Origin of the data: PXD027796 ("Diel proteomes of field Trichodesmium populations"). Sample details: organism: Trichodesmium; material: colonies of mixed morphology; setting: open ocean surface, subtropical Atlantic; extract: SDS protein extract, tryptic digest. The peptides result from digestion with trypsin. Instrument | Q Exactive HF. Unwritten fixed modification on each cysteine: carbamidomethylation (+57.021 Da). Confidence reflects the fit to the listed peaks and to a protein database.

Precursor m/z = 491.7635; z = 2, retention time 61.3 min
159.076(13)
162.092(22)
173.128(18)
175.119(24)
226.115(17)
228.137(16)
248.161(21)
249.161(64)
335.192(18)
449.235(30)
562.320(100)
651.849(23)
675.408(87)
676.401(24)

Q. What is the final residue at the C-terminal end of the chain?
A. Lysine, K.

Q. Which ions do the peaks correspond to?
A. 248.16: y2, 335.19: y3, 449.24: y4, 562.32: y5, 675.41: y6

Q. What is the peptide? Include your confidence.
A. GSYILNSTK, very high, 99%